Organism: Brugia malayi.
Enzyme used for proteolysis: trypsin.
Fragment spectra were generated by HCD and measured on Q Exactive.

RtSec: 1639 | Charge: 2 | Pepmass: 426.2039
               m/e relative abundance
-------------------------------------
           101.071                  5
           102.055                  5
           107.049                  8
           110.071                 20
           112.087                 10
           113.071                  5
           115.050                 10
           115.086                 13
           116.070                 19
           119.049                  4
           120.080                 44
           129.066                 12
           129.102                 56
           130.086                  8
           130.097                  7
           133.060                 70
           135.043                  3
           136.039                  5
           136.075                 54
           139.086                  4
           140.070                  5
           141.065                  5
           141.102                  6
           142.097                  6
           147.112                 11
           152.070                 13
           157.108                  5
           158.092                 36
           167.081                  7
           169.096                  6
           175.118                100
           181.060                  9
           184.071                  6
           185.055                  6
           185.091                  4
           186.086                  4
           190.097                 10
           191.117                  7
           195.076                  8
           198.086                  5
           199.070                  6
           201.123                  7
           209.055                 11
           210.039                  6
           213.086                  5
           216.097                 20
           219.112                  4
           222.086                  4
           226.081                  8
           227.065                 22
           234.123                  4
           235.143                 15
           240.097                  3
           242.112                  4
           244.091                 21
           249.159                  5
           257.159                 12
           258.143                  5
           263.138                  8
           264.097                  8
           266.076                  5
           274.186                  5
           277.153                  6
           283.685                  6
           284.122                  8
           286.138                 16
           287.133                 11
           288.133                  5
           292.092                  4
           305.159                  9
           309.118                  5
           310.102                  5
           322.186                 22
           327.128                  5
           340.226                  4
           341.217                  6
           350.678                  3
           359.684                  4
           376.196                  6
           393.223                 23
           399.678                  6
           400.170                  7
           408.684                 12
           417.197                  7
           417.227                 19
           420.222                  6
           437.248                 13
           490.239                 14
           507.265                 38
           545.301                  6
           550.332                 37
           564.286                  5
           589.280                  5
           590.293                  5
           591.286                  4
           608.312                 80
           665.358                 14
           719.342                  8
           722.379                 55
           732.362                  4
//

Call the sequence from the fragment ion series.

The precursor sits at m/z 426.2039 with charge 2+, so the neutral mass is 850.393 Da.

y ions, from the C-terminus, starting at water plus a proton (19.018):
y1 175.118: +156.100 = R
y2 322.186: +147.068 = F
y3 393.223: +71.037 = A
y4 507.265: +114.042 = N
y5 608.312: +101.047 = T
Taking the last y ion from MH+ leaves 243.09 = perhaps D + Q, or E + N, or G + W (order unknown)

So far the sequence reads (243.09 Da)TNAFR, with masses in place of the unread parts.

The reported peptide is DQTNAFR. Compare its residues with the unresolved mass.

The gap of 243.09 is DQ, calculated 243.086.
The peptide's calculated mass is 850.393 Da.

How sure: almost certain, 98%
Ions assigned:
101.071  imm Q
112.087  imm R-NH3
120.080  imm F
157.108  y1-H2O
158.092  y1-NH3
175.118  y1
216.097  a2
226.081  b2-H2O
227.065  b2-NH3
244.091  b2
287.133  TNA internal
305.159  y2-NH3
322.186  y2
327.128  b3-H2O
359.684  y6-H2O++
376.196  y3-NH3
393.223  y3
417.197  p-H2O++
490.239  y4-NH3
507.265  y4
591.286  y5-NH3
608.312  y5
719.342  y6-NH3